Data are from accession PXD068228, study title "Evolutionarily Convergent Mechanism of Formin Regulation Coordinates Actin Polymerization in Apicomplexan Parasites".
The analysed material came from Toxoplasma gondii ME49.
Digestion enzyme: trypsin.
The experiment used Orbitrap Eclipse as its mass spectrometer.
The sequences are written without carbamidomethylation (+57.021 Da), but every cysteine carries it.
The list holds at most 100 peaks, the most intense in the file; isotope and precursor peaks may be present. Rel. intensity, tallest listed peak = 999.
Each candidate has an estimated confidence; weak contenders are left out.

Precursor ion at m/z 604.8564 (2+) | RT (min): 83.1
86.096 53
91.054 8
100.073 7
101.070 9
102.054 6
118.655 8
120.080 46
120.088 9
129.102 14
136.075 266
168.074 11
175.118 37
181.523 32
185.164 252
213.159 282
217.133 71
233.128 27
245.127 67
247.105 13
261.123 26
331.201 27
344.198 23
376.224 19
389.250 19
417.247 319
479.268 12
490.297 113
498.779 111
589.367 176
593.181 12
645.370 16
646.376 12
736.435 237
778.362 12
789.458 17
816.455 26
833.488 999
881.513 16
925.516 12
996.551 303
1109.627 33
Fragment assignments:
833.488: y7
417.247: y7^2
996.551: y8
213.159: b2
136.075: Y immonium
185.164: a2
736.435: y6
589.367: y5
490.297: y4
498.779: y8^2
217.133: PF-CO internal
245.127: PF internal
86.096: L/I immonium
120.080: F immonium
175.118: y1
1109.627: y9
233.128: YP-CO internal
816.455: y7-NH3
261.123: YP internal
344.198: PFV internal
389.250: y3
376.224: b3
Likeliest peptide: VLYPFVTTLR
Conf.: firm
Matched intensity: 93%
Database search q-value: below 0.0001
Source protein: Dynein heavy chain, cytoplasmic (TGME49_294550, S8FCG7)
Species: Toxoplasma gondii
Order not shown by the fragments: T8-L9